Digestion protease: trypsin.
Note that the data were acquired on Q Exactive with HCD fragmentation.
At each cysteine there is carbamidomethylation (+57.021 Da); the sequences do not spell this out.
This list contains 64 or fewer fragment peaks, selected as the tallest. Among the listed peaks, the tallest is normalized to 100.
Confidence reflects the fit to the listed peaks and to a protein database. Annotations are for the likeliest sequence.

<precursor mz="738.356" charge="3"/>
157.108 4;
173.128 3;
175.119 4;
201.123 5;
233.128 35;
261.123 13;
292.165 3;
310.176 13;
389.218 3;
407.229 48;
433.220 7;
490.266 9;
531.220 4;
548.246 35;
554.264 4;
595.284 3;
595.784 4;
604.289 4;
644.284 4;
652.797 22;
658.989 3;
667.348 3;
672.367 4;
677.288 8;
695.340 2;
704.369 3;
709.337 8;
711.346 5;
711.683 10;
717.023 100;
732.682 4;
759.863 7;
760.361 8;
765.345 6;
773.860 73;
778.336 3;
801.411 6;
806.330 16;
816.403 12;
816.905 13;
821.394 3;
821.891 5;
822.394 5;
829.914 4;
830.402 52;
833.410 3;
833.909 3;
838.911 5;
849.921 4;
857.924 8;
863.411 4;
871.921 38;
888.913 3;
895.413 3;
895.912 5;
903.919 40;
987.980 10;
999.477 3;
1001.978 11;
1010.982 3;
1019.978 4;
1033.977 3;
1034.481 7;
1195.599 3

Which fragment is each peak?
310.18: y2 +YK
407.23: y3 +P
554.26: y4 +M[Oxidation]
667.35: y5 +I
704.37: y11^2+
833.41: y13^2+ +EE
433.22: b3 +RFE
548.25: b4 +D
677.29: b5 +E
806.33: b6 +E
595.28: b9^2+ +VQR
652.80: b10^2+ +D
709.34: b11^2+ +I
773.86: b12^2+ +E
830.40: b13^2+ +I
903.92: b14^2+ +M[Oxidation]
1033.98: b16^2+ +PY
292.17: y2-H2O
389.22: y3-H2O
490.27: y4-CH4SO
672.37: y11-CH4SO^2+
801.41: y13-CH4SO^2+
1019.98: y16-H2O^2+
531.22: b4-NH3
644.28: b10-NH3^2+
765.35: b12-NH3^2+
821.39: b13-H2O^2+
821.89: b13-NH3^2+
895.41: b14-NH3^2+
778.34: a6
717.02: precursor-CH4SO^3+
732.68: precursor-NH3^3+
233.13: int(PY-CO)
261.12: int(PY)
595.78: b9^2+ iso1
822.39: b13-NH3^2+ iso1
833.91: y13^2+ iso1
895.91: b14-NH3^2+ iso1
1034.48: b16^2+ iso1

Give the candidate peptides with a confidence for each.
RFEDEEVQRDIEIM[Oxidation]PYK (99%)

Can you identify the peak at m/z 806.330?
The ion observed at m/z 806.330 is b6. It represents the first 6 residues (RFEDEE), charge 1+.